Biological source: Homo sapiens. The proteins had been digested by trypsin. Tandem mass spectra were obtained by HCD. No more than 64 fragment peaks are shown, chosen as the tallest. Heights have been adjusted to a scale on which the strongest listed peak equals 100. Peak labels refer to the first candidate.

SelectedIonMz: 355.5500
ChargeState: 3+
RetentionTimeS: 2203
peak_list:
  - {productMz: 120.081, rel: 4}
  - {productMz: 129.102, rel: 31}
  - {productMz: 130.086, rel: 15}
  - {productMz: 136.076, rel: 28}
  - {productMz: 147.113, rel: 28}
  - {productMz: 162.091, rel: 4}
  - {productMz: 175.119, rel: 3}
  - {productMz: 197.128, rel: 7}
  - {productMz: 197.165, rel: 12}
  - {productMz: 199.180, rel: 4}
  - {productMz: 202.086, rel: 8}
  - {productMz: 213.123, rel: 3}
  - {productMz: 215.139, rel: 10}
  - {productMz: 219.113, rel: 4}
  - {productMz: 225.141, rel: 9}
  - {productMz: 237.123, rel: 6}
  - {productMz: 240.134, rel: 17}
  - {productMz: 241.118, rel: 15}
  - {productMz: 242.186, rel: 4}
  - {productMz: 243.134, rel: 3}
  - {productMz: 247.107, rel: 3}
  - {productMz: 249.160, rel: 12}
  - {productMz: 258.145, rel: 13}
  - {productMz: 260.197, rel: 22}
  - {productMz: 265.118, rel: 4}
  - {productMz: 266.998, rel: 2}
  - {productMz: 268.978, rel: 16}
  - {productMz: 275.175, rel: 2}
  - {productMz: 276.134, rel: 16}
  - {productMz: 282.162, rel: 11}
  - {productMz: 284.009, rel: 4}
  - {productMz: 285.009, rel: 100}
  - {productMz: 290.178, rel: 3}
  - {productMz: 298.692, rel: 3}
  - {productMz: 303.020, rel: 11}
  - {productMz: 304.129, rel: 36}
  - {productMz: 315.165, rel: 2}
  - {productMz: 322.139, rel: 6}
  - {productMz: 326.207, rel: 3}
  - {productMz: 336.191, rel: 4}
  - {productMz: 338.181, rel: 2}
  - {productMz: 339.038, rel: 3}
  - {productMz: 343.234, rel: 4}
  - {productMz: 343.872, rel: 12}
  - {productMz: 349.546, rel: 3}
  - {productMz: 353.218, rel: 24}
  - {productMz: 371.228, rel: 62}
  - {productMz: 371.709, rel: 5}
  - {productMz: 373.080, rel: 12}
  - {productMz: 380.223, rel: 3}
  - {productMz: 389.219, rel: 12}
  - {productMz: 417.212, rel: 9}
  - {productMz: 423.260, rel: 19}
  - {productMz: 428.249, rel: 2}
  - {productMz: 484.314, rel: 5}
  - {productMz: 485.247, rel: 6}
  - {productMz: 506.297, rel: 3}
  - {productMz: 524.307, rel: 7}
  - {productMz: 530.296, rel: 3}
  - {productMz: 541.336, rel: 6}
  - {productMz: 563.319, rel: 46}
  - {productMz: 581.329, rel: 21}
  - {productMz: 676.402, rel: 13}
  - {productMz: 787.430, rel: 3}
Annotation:
147.11 → y(1)+
260.20 → y(2)+
423.26 → y(3)+
524.31 → y(4)+
581.33 → y(5)+
258.15 → b(2)+
371.23 → b(3)+
484.31 → b(4)+
541.34 → b(5)+
129.10 → y(1)-H2O+
130.09 → y(1)-NH3+
242.19 → y(2)-H2O+
506.30 → y(4)-H2O+
563.32 → y(5)-H2O+
282.16 → y(5)-H2O++
676.40 → y(6)-H2O+
240.13 → b(2)-H2O+
241.12 → b(2)-NH3+
353.22 → b(3)-H2O+
787.43 → b(7)-H2O+
343.23 → a(3)+
349.55 → parent-H2O+++
215.14 → internal EL-CO
237.12 → internal TY-CO
243.13 → internal EL
247.11 → internal TY-H2O
265.12 → internal TY
304.13 → internal GTY-H2O
322.14 → internal GTY
136.08 → immonium Y
Possible peptides:
1. KELLGTYIK (confidence 99%)
Mods: none | Theoretical neutral mass: 1063.6277 Da | Precursor mass error: +0.4 ppm | Matched intensity: 60% | Source protein: Serine/threonine-protein kinase 35 (STK35, Q8TDR2) | Taxon: Homo sapiens | Residues the ladder does not order: K1-E2